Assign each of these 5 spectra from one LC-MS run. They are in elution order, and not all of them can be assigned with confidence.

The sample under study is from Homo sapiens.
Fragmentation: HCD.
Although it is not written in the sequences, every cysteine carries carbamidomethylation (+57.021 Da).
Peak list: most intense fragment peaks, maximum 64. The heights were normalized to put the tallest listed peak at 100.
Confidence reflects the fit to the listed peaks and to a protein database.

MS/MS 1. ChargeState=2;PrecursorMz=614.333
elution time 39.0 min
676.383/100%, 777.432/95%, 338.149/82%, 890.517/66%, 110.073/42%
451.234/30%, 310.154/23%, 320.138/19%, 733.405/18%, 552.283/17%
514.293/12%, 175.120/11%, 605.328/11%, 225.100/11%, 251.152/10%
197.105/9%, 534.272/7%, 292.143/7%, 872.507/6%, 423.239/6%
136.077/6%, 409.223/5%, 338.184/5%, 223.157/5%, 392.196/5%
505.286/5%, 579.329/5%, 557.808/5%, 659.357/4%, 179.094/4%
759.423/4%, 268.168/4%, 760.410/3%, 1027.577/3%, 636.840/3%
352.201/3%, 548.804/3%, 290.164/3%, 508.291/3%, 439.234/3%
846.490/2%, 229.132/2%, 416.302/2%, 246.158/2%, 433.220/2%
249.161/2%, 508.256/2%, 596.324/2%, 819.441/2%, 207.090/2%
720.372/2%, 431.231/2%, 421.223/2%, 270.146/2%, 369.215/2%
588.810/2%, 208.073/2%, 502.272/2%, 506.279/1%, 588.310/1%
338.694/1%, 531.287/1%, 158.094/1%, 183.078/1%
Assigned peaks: 110.073 imm(H), 136.077 imm(Y), 158.094 y1-NH3, 175.120 y1, 183.078 b2-H2O, 197.105 internal-SH-CO, 207.090 internal-SH-H2O, 223.157 internal-HL-CO, 225.100 internal-SH, 229.132 y2-NH3, 246.158 y2, 251.152 internal-HL, 268.168 internal-PAV, 270.146 internal-TPA, 310.154 a3, 320.138 b3-H2O, 338.149 b3, 338.184 internal-SHL, 338.694 y6++, 352.201 internal-HLT, 369.215 internal-TPAV, 392.196 y3-NH3, 409.223 y3, 423.239 a4, 431.231 internal-PAVY, 433.220 b4-H2O, 439.234 internal-SHLT, 451.234 b4, 502.272 internal-PAVYA, 505.286 y9-H2O++, 508.291 y4, 514.293 y9++, 534.272 b5-H2O, 548.804 y10-H2O++, 552.283 b5, 557.808 y10++, 579.329 y5, 605.328 p-H2O++, 659.357 y6-NH3, 676.383 y6, 720.372 b7, 759.423 y7-H2O, 760.410 y7-NH3, 777.432 y7, 819.441 b8, 872.507 y8-H2O, 890.517 y8, 1027.577 y9
Hits: {"[+42.0106]-ASHLTPAVYAR": 0.99}

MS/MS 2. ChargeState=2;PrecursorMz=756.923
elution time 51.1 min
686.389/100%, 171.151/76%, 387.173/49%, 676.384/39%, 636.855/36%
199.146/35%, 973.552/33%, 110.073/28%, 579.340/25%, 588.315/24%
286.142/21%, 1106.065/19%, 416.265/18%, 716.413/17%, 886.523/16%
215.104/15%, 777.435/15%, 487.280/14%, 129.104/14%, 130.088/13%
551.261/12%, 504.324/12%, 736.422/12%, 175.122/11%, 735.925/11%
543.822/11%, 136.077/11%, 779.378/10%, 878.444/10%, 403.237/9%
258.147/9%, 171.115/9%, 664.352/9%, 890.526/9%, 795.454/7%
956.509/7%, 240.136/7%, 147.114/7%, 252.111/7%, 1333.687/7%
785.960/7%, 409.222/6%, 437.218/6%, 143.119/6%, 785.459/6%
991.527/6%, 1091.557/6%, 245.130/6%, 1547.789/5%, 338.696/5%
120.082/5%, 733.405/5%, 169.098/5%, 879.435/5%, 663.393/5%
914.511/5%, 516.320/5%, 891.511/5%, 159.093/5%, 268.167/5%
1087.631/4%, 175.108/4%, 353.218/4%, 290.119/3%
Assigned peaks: 175.122 y1, 240.136 internal-LSG-H2O, 258.147 internal-LSG, 286.142 internal-VDA, 416.265 y4, 487.280 y10++, 543.822 y11++, 579.340 y12++, 588.315 y6, 636.855 y13++, 686.389 y14++, 716.413 y7, 886.523 y9, 973.552 y10
Hits: {"[+42.0106]-VVDALSGLKGDLAGR": 0.90}

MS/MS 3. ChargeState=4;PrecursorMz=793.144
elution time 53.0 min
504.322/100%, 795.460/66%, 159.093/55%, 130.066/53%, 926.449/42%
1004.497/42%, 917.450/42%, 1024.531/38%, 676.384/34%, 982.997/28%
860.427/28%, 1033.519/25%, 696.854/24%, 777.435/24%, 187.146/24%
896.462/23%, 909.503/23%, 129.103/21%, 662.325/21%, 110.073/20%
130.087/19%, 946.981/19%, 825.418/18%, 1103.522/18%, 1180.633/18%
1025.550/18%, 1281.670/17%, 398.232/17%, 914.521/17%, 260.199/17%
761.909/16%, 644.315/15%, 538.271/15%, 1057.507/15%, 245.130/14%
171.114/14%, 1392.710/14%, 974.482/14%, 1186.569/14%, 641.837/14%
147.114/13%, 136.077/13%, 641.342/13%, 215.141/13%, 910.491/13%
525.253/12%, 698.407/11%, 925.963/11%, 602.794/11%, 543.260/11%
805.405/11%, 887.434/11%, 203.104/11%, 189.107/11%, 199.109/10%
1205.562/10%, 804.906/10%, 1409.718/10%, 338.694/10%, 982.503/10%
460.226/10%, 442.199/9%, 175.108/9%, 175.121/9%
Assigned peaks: 110.073 imm(H), 129.103 y1-H2O, 130.087 y1-NH3, 136.077 imm(Y), 147.114 y1, 260.199 y2, 398.232 y7++, 504.322 y4, 641.342 y12++, 696.854 y13-NH3++, 698.407 y6, 761.909 y14++, 795.460 y7, 909.503 y8, 1024.531 y9, 1180.633 y11, 1281.670 y12, 1392.710 y13-NH3, 1409.718 y13
Hits: {"RNKVTPNGYTLDQCIQTGVDNPGHPFIK": 0.90}

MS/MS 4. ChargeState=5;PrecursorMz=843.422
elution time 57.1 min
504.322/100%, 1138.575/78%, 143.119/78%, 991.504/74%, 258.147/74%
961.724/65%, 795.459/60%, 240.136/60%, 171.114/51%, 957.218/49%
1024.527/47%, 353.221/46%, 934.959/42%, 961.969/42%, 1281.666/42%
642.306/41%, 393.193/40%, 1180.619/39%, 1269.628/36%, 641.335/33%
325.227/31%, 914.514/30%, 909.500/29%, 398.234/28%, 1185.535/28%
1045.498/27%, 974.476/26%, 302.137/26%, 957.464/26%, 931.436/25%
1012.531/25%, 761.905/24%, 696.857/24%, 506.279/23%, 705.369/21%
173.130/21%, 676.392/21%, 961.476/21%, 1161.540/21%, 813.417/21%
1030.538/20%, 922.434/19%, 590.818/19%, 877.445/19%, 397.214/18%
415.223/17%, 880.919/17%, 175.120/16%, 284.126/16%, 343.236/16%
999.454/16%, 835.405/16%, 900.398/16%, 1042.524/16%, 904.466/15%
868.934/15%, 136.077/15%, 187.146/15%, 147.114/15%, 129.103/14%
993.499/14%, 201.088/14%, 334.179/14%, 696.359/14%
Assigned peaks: 129.103 y1-H2O, 136.077 imm(Y), 147.114 y1, 240.136 internal-TGV-H2O, 258.147 internal-TGV, 334.179 internal-AVY, 398.234 y7++, 504.322 y4, 590.818 y11++, 641.335 y12++, 696.359 y13-H2O++, 696.857 y13-NH3++, 705.369 y13++, 761.905 y14++, 795.459 y7, 909.500 y8, 914.514 b8, 1024.527 y9, 1180.619 y11, 1269.628 b34+++, 1281.666 y12
Hits: {"[+42.0106]-LTPAVYARLCDKTTPTGWTLDQCIQTGVDNPGHPFIK": 0.90}

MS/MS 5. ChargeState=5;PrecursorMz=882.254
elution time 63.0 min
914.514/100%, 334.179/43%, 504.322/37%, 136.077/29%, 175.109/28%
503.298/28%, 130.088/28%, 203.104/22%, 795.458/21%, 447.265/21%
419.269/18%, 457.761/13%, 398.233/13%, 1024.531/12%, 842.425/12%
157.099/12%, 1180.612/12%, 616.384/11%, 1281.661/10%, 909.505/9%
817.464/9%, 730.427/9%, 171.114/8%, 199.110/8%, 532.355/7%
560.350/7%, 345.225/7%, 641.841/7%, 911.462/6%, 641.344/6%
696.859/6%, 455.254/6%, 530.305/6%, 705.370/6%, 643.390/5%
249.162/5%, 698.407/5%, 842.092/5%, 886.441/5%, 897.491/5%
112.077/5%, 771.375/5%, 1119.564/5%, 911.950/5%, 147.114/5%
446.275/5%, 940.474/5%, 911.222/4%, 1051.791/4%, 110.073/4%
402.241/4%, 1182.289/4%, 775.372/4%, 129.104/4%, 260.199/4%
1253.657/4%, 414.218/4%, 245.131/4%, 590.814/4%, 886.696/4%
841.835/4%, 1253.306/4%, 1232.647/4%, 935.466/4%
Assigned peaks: 129.104 a1, 136.077 imm(Y), 157.099 b1, 199.110 b3-NH3++, 334.179 internal-LGY, 345.225 y3, 446.275 y4, 447.265 b7-H2O++, 457.761 y9++, 503.298 y5, 616.384 y6, 730.427 y7, 817.464 y8, 897.491 y9-NH3, 914.514 y9
Hits: {"[+43.0058]-LKEVERLIQERGWEFMWNERLGYILTCPSNLGTGLR": 0.60, "another sequence or form": 0.40}